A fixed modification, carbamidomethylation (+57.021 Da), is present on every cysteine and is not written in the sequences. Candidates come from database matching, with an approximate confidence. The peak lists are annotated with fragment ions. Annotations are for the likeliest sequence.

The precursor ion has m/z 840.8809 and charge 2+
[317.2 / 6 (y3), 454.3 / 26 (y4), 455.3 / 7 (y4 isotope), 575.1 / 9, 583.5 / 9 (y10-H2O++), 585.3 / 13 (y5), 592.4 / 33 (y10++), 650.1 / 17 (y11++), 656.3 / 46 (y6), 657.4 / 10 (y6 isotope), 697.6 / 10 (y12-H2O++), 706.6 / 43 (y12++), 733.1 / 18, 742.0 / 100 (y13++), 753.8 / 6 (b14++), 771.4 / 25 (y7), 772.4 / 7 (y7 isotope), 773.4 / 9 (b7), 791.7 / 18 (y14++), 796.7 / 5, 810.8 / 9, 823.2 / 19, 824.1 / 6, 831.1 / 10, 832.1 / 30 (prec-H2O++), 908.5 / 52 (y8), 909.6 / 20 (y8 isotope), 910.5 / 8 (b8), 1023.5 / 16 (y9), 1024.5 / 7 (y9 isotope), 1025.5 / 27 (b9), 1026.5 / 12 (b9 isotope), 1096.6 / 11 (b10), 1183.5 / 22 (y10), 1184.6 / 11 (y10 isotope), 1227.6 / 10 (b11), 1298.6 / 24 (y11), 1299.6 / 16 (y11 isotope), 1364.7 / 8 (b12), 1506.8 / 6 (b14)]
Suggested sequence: VVALDCDHDAMHAAR
Chance of being right: 99%
Other possibilities: none
PTMs: only the fixed ones; Calculated monoisotopic mass: 1679.7508 Da; Precursor error: -2.1 ppm; Share of listed intensity explained: 90%; Bonds covered: 13 of 14; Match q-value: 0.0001; From protein: S-adenosyl-methyltransferase mraW-like protein, putative (Tb08.28F14.650, Q57W60); Order not shown by the fragments: none

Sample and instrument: Species sampled: Trypanosoma brucei brucei TREU927. Experimental condition: strain: TREU927; material: affinity-purified mitoribosomal small subunit assembly intermediate. Peptides were produced with trypsin as the protease. What were the spectra measured on? LTQ Orbitrap Elite. The fragment scans are low resolution (about ±0.5 m/z).